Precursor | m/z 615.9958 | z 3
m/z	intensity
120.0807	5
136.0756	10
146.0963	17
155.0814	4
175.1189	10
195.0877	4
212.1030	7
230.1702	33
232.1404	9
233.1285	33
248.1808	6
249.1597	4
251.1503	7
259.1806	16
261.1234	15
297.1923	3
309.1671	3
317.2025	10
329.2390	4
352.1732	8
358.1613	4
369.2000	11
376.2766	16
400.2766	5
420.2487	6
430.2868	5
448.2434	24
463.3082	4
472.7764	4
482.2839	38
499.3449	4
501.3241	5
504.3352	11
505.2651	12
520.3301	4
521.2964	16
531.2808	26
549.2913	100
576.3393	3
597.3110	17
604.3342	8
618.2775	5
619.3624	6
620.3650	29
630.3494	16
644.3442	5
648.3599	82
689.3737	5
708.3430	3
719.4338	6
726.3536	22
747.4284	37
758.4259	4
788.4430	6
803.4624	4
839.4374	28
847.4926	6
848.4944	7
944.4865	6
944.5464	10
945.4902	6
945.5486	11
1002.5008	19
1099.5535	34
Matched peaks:
175.1189,y(1)
232.1404,y(2)
369.2000,y(3)
482.2839,y(4)
597.3110,y(5)
726.3536,y(6)
839.4374,y(7)
1002.5008,y(8)
1099.5535,y(9)
317.2025,b(1)
448.2434,b(2)
549.2913,b(3)
648.3599,b(4)
747.4284,b(5)
352.1732,y(3)-NH3
708.3430,y(6)-H2O
531.2808,b(3)-H2O
630.3494,b(4)-H2O
420.2487,a(2)
521.2964,a(3)
620.3650,a(4)
719.4338,a(5)
195.0877,int(HG)
233.1285,int(PY-CO)
251.1503,int(LH)
261.1234,int(PY)
358.1613,int(LED)
618.2775,int(PYLED)
136.0756,Imm-Y
230.1702,tag ion
Suggested sequence: [+229.1629]-SMTVVPYLEDLHGR - confident
Modified residues: a TMT 6/10/11-plex tag on the N-terminus
Error: -0.1 ppm
Cleavages seen: 13 of 13
Source protein: Serine/threonine-protein kinase STK11 (Stk11, D4AE59)
Location: 334-347
Measured neutral mass: 1844.966 Da

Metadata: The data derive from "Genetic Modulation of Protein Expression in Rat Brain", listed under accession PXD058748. The sample comes from Rattus norvegicus. Experimental condition: material: whole brain. The protease used was trypsin. Spectra were acquired by HCD fragmentation; the instrument was Orbitrap Fusion.